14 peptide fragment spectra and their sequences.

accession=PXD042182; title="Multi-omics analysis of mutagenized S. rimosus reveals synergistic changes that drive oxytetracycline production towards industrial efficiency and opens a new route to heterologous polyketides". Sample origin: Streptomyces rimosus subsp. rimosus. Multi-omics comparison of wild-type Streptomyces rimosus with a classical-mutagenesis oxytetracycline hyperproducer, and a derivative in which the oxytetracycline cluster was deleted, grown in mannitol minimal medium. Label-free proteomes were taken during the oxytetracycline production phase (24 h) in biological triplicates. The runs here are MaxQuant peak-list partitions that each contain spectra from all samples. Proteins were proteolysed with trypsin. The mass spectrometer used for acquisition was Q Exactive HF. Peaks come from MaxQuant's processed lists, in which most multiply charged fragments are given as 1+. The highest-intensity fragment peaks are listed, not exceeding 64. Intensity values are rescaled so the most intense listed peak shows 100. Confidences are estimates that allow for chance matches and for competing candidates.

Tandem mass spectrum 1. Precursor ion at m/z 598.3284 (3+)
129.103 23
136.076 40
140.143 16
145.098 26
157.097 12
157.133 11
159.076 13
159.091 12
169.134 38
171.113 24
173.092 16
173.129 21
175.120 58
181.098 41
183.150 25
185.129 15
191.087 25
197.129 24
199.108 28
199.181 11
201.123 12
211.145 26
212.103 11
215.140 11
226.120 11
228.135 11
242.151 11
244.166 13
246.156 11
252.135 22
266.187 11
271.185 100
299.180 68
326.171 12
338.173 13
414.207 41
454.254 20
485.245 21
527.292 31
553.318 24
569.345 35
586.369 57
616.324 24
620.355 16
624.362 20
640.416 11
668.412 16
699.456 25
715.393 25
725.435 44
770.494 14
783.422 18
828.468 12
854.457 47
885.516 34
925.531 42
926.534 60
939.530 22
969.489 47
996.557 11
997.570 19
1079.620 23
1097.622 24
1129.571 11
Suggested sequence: RVEALVGVDAYNFLAR (prob. 99%)
Molecular formula: C81H129N23O23
Bond coverage: 9 of 15
Identified fragments: 175.120 y1, 854.457 y7, 969.489 y8, 725.435 b7, 136.076 imm. Y, 569.345 b5, 939.530 b9, 485.245 y8(2+), 783.422 y6, 668.412 b6, 620.355 y5, 246.156 y2, 640.416 a6

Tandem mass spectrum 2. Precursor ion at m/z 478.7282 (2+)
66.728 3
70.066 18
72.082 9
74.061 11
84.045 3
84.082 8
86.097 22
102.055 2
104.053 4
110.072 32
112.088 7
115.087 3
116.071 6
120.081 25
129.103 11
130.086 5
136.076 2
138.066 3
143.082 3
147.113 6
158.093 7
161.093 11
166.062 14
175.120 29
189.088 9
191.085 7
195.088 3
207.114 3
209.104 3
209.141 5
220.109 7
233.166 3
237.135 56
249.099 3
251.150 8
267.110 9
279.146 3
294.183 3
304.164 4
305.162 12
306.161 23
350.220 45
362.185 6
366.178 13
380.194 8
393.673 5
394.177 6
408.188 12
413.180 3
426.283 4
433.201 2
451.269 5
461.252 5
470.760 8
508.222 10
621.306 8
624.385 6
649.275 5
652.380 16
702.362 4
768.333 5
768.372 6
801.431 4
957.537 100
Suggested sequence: TSFINC[+57.0215]SK (prob. 99%)
Molecular formula: C40H65N11O14S
Bond coverage: 5 of 7
Identified fragments: 120.081 imm. F, 86.097 imm. L/I, 74.061 a1, 161.093 a2, 129.103 y1-18, 508.222 y4, 189.088 b2, 621.306 y5, 84.082 imm. K-17, 147.113 y1, 768.372 y6, 394.177 y3, 130.086 y1-17

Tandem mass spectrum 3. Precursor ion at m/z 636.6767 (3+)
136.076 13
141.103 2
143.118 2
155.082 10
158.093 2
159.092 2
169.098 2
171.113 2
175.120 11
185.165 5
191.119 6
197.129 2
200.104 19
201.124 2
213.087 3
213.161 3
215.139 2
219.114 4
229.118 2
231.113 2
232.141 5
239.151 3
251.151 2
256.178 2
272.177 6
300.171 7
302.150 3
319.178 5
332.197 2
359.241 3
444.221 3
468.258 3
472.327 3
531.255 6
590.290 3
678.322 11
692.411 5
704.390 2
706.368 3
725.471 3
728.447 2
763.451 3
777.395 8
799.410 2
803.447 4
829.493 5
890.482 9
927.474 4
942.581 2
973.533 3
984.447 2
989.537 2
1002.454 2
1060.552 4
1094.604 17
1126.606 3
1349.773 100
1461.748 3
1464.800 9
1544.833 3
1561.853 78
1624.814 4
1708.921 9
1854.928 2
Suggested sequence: GAAFPDVRPAYAGYLALR (prob. 99%)
Molecular formula: C89H134N24O23
Bond coverage: 11 of 17
Identified fragments: 1349.773 y12, 1561.853 y14, 200.104 b3, 1094.604 y10, 136.076 imm. Y, 175.120 y1, 1708.921 y15, 1464.800 y13, 890.482 y16(2+), 191.119 int AF-28, 692.411 y6, 219.114 int AF, 1544.833 y14-17, 213.087 int PD, 468.258 int PDVR, 444.221 b5, 359.241 y3, 763.451 y7, 472.327 y4, 141.103 int PA-28, 256.178 int VR, 158.093 y1-17, 169.098 int PA

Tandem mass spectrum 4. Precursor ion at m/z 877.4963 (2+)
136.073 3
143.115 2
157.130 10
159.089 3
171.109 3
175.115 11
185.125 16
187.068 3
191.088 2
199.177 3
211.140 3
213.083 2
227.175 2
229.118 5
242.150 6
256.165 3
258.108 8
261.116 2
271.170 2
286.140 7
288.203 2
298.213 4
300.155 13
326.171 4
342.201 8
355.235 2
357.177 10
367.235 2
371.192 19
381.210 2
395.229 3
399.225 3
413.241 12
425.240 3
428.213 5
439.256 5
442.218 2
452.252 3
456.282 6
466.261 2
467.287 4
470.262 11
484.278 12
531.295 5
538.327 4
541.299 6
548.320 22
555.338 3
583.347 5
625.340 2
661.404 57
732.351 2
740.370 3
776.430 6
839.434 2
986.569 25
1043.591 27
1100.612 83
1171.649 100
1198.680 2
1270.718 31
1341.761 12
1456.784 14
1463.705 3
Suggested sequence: ALLDAVAGGPLDLPYLR (prob. 99%)
Molecular formula: C81H132N20O23
Bond coverage: 11 of 16
Identified fragments: 1171.649 y11, 1100.612 y10, 661.404 y5, 1270.718 y12, 1043.591 y9, 986.569 y8, 548.320 y4, 1456.784 y14, 300.155 int LDA, 484.278 b5, 1341.761 y13, 413.241 b4, 357.177 int DAVA, 342.201 int LLD, 286.140 int DAV, 456.282 a5, 776.430 y6, 242.150 int AVA, 583.347 b6, 439.256 int PLDL, 531.295 y4-17, 229.118 int LD, 298.213 b3, 326.171 int PLD, 399.225 int LDAV, 395.229 b4-18, 227.175 int LL, 288.203 y2

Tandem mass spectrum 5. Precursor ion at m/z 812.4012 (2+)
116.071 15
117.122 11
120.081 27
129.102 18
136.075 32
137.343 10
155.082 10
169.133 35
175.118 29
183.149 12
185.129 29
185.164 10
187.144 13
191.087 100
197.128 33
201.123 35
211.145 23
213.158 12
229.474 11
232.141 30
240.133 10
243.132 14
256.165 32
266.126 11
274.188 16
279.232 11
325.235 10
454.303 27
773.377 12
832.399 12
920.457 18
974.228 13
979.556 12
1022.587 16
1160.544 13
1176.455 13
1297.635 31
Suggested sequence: ALAAYDVFSELPDGR (prob. 90%)
Molecular formula: C73H110N18O24
Bond coverage: 6 of 14
Identified fragments: 136.075 imm. Y, 256.165 b3, 232.141 y2, 185.129 b2, 175.118 y1, 120.081 imm. F, 920.457 y8, 773.377 y7

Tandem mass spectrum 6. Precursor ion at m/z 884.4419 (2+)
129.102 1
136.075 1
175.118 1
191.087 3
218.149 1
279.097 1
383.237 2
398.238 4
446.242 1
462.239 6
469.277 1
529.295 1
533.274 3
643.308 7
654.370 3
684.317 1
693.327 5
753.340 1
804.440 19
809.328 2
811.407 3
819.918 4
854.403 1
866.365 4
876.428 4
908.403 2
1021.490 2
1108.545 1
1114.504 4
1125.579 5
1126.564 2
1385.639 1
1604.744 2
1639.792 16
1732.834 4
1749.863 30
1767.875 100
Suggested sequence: ELREDGWLDRDHVK (prob. 90%)
Molecular formula: C76H118N24O25
Bond coverage: 4 of 13
Identified fragments: 1767.875 p, 643.308 b5, 1125.579 y9, 693.327 b11(2+), 1114.504 b9, 819.918 y13(2+), 811.407 y13-17(2+), 654.370 y5, 383.237 y3, 1604.744 b13-17, 1385.639 b11, 129.102 y1-18, 753.340 b12-17(2+), 684.317 b11-18(2+), 1108.545 y9-17

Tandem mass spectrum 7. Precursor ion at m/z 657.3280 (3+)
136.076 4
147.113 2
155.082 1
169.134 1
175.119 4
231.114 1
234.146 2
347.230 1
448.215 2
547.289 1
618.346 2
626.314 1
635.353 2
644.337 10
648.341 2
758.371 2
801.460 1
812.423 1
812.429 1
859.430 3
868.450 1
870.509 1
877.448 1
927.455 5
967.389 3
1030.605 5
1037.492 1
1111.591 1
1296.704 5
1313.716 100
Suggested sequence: DKTGVFTGAYATNPVSGER (prob. 90%)
Molecular formula: C85H132N24O30
Bond coverage: 8 of 18
Identified fragments: 644.337 y6, 175.119 y1, 136.076 imm. Y, 859.430 y8, 448.215 y4, 648.341 b6, 758.371 y7, 626.314 y6-18, 547.289 y5, 877.448 b9

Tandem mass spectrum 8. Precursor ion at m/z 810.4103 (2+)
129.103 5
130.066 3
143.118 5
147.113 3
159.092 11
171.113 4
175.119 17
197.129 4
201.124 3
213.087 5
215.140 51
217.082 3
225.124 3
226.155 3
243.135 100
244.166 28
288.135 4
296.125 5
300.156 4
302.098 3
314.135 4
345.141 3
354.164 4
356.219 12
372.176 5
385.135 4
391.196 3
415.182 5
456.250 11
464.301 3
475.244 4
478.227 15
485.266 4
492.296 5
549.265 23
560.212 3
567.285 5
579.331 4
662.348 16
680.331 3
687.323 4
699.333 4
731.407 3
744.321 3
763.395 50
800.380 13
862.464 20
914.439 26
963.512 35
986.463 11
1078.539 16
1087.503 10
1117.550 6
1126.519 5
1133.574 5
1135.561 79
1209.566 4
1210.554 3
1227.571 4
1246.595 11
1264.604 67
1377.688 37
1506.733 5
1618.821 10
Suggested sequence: IEIEGDTVTLASTDR (prob. 99%)
Molecular formula: C67H114N18O28
Bond coverage: 13 of 14
Identified fragments: 243.135 b2, 1135.561 y11, 1264.604 y12, 215.140 a2, 763.395 y7, 1377.688 y13, 963.512 y9, 549.265 y5, 862.464 y8, 175.119 y1, 662.348 y6, 1078.539 y10, 478.227 y4, 356.219 b3, 1246.595 y12-18, 1117.550 y11-18, 1506.733 y14, 372.176 int EIE, 415.182 int IEGD, 300.156 int IEG, 485.266 b4, 354.164 int EIE-18, 391.196 y3, 225.124 b2-18, 217.082 int DT, 201.124 int TV, 302.098 int EGD

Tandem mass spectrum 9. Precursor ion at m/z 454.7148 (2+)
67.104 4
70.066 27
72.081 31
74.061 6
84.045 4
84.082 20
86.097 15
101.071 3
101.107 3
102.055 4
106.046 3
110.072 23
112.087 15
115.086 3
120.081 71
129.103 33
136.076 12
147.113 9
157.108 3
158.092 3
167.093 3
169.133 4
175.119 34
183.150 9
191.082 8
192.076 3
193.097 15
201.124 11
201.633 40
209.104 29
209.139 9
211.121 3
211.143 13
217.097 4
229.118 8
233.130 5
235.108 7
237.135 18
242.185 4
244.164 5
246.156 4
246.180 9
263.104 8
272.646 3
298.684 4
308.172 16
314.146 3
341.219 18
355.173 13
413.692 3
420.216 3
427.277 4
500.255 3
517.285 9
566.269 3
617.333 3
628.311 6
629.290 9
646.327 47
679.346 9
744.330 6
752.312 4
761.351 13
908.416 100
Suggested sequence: FDEDARR (prob. 95%)
Molecular formula: C37H57N13O14
Bond coverage: 4 of 6
Identified fragments: 120.081 imm. F, 646.327 y5, 175.119 y1, 112.087 imm. R-17, 761.351 y6, 517.285 y4, 263.104 b2, 235.108 a2, 744.330 y6-17, 628.311 y5-18, 84.045 imm. E-18, 102.055 imm. E, 500.255 y4-17, 158.092 y1-17, 157.108 y1-18

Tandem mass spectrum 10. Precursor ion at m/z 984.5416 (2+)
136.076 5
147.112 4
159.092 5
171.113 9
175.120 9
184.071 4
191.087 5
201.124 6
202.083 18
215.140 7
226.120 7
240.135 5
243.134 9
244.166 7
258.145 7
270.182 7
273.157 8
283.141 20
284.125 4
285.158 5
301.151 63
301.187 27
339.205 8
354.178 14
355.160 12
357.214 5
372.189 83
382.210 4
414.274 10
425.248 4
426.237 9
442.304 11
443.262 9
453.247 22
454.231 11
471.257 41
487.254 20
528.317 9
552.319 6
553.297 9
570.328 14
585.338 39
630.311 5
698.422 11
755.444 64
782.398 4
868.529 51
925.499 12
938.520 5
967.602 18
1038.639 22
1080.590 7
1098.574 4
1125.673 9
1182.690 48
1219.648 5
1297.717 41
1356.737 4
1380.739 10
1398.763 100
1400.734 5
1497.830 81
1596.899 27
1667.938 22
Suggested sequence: NSVAVVTDGSAVLGLGNIGPK (prob. 99%)
Molecular formula: C85H146N24O29
Bond coverage: 19 of 20
Identified fragments: 1398.763 y15, 372.189 b4, 1497.830 y16, 755.444 y8, 301.151 b3, 868.529 y9, 1182.690 y13, 471.257 b5, 1297.717 y14, 585.338 y6, 1596.899 y17, 301.187 y3, 1038.639 y11, 1667.938 y18, 453.247 b5-18, 283.141 b3-18, 967.602 y10, 202.083 b2, 354.178 b4-18, 570.328 b6, 355.160 b4-17, 454.231 b5-17, 698.422 y7, 414.274 y4, 553.297 b6-17, 528.317 y5, 171.113 int VA, 443.262 a5, 1125.673 y12, 273.157 a3, 270.182 int VAV, 244.166 y2, 258.145 int SVA, 552.319 b6-18, 201.124 int VT, 357.214 int SVAV, 285.158 int LGN, 240.135 int SVA-18, 284.125 b3-17, 382.210 int NIGP, 184.071 b2-18, 147.112 y1

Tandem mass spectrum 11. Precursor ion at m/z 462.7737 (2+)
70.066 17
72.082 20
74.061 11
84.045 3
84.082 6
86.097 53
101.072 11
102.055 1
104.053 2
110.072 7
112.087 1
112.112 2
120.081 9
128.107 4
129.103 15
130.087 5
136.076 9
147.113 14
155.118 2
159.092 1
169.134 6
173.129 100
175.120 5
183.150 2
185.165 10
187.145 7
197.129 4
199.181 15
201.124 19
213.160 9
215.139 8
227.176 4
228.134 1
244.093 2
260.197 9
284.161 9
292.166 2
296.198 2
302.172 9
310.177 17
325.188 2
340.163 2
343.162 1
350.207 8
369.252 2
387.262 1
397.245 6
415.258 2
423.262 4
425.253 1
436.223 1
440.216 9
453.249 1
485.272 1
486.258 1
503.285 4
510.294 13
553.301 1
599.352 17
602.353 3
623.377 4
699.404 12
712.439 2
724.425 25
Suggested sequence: TVTISLYK (prob. 99%)
Molecular formula: C43H73N9O13
Bond coverage: 6 of 7
Identified fragments: 173.129 a2, 86.097 imm. L/I, 724.425 y6, 72.082 imm. V, 201.124 b2, 310.177 y2, 129.103 y1-18, 147.113 y1, 510.294 y4, 74.061 a1, 284.161 b3-18, 136.076 imm. Y, 302.172 b3, 215.139 int TI, 187.145 int TI-28, 84.082 imm. K-17, 397.245 b4-18, 130.087 y1-17, 197.129 int TI-18, 623.377 y5, 423.262 y3, 415.258 b4, 292.166 y2-18, 387.262 a4

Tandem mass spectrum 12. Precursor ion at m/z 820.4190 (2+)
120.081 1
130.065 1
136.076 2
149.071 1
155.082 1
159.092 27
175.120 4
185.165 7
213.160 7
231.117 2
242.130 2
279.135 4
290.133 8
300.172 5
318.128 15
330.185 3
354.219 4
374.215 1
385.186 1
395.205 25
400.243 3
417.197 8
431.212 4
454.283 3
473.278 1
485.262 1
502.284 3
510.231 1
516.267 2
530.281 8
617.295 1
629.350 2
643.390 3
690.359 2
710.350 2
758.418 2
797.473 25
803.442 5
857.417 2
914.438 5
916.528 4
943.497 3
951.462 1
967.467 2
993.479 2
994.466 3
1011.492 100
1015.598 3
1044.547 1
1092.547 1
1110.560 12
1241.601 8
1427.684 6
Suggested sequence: VIWMVPGFTVDGYR (prob. 99%)
Molecular formula: C78H114N18O19S
Bond coverage: 10 of 13
Identified fragments: 1011.492 y9, 159.092 imm. W, 395.205 y3, 318.128 int WM, 1110.560 y10, 1241.601 y11, 290.133 int WM-28, 417.197 int WMV, 530.281 b4, 213.160 b2, 185.165 a2, 1427.684 y12, 300.172 int IW, 914.438 y8, 431.212 int IWM, 175.120 y1, 502.284 a4, 994.466 y9-17, 710.350 y6, 993.479 y9-18, 857.417 y7, 629.350 b5, 231.117 int MV, 136.076 imm. Y, 617.295 int PGFTVD, 120.081 imm. F, 1092.547 y10-18, 510.231 y4, 155.082 int PG

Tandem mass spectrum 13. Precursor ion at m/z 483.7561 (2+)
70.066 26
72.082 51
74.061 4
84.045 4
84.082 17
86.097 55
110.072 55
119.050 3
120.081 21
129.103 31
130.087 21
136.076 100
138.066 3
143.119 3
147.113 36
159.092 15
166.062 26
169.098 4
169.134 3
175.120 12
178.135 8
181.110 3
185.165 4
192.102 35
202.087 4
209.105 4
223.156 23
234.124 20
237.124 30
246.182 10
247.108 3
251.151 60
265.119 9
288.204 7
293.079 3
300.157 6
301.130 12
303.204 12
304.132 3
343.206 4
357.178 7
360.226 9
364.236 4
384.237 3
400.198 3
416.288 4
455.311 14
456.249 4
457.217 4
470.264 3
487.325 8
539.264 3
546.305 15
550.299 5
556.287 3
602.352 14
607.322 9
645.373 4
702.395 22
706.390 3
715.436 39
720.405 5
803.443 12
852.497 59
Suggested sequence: YTGVWNVK (prob. 99%)
Molecular formula: C46H67N11O12
Bond coverage: 7 of 7
Identified fragments: 136.076 imm. Y, 72.082 imm. V, 147.113 y1, 129.103 y1-18, 237.124 a2, 702.395 y6, 130.087 y1-17, 84.082 imm. K-17, 546.305 y4, 159.092 imm. W, 803.443 y7, 246.182 y2, 360.226 y3, 265.119 b2, 645.373 y5, 457.217 int GVWN, 74.061 imm. T, 304.132 b3-18, 400.198 int VWN, 247.108 b2-18

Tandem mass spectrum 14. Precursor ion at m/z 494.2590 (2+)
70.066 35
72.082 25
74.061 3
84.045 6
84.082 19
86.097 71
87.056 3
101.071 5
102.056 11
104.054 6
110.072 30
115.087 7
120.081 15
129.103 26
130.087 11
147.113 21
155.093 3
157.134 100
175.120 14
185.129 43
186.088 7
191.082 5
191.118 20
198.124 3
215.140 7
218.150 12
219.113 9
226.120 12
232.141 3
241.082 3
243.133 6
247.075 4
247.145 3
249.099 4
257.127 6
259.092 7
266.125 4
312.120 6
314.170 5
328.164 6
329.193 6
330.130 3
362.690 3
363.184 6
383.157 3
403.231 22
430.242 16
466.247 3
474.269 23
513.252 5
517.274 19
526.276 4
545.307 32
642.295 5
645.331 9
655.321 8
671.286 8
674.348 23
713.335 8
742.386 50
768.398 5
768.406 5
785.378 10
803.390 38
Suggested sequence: ALEEAAGQAK (prob. 99%)
Molecular formula: C41H70N12O16
Bond coverage: 7 of 9
Identified fragments: 157.134 a2, 86.097 imm. L/I, 185.129 b2, 803.390 y8, 545.307 y6, 129.103 y1-18, 474.269 y5, 674.348 y7, 403.231 y4, 147.113 y1, 84.082 imm. K-17, 218.150 y2, 102.056 imm. E, 130.087 y1-17, 785.378 y8-18, 259.092 int EE, 186.088 int GQ, 215.140 int LE-28, 312.120 int EEA-18, 243.133 int LE, 257.127 int AGQ, 84.045 imm. E-18, 328.164 int AAGQ, 314.170 b3, 101.071 imm. Q, 241.082 int EE-18, 330.130 int EEA